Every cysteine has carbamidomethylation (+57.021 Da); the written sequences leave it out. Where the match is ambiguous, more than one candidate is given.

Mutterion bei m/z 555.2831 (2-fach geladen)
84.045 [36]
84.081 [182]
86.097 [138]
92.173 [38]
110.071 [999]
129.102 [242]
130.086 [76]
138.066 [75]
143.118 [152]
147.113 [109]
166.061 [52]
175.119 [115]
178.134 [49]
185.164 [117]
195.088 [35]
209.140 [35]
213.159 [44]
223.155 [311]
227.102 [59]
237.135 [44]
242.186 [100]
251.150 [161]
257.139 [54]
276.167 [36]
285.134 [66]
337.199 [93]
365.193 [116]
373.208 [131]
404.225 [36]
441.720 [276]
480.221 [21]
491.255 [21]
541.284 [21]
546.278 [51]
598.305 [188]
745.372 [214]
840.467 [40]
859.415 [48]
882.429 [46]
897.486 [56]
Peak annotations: 175.119 (y1 +R), 276.167 (y2 +T), 404.225 (y3 +Q), 541.284 (y4 +H), 598.305 (y5 +G), 745.372 (y6 +F), 882.429 (y7 +H), 441.720 (y7^2), 491.255 (y8^2 +V), 365.193 (b4), 337.199 (a4), 546.278 (prec-H2O^2), 195.088 (int GH), 209.140 (int VH-CO), 237.135 (int VH), 257.139 (int HF-CO), 285.134 (int HF), 84.045 (imm(Q-NH3)), 110.071 (imm(H))
Candidate sequences:
1) AGVHFGHQTR, probability 0.90
2) HINDVGTPEK, probability 0.05
The evidence is split between these peptides.
Modified residues: none; Formula: C48H72N18O13; Calculated monoisotopic mass: 1108.5526 Da; Error: -0.9 ppm; Intensity explained: 53%; Bonds covered: 8 of 9; Measured neutral mass: 1108.552 Da; Stretches of unproven order: A1-G2

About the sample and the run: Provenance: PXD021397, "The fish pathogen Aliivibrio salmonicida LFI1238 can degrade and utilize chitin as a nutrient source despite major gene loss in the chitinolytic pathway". The sample comes from Aliivibrio salmonicida LFI1238. Sample conditions: strain: LFI1238; medium: minimal medium with 1% beta-chitin as sole carbon source; time: mid-exponential phase. Peptides were produced with trypsin as the protease. Fragmentation by HCD; spectra measured on Q Exactive.